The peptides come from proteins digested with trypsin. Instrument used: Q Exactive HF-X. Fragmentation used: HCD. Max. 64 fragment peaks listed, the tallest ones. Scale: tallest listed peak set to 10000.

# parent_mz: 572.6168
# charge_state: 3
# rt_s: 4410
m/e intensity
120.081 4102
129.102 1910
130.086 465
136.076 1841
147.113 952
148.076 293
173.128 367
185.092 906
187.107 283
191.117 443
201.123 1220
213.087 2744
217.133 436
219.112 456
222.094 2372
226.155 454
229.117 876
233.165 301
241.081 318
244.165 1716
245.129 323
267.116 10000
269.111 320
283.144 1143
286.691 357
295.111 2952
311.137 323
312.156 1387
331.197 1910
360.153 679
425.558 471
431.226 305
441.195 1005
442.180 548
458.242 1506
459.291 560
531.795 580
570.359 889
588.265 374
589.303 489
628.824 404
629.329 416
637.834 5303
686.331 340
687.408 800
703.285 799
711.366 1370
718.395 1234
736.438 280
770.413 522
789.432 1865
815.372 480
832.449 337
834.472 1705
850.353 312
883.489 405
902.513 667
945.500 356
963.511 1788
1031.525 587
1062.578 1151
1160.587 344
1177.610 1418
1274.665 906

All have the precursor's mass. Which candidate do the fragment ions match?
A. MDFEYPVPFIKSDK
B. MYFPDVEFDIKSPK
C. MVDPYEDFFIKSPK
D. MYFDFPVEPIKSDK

B fits best.

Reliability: confident
Interpreted peaks: 267.116 (a2), 637.834 (y11 2+), 120.081 (immonium F), 295.111 (b2), 213.087 (internal PD), 129.102 (y1-H2O), 331.197 (y3), 136.076 (immonium Y), 963.511 (y8), 244.165 (y2), 834.472 (y7), 1177.610 (y10), 312.156 (internal PDV), 711.366 (y12 2+), 201.123 (internal VE-CO), 1062.578 (y9), 283.144 (internal YF-CO), 441.195 (internal PDVE), 147.113 (y1), 185.092 (internal SP), 1274.665 (y11), 229.117 (internal VE), 687.408 (y6), 360.153 (internal FPD), 531.795 (y9 2+), 459.291 (y4), 442.180 (b3), 589.303 (y10 2+), 425.558 (y11 3+), 130.086 (y1-NH3), 226.155 (y2-H2O), 217.133 (internal FP-CO), 629.329 (y11-NH3 2+), 628.824 (y11-H2O 2+), 588.265 (internal PDVEF), 286.691 (y5 2+), 945.500 (y8-H2O), 1160.587 (y10-NH3), 245.129 (internal FP), 311.137 (internal YF)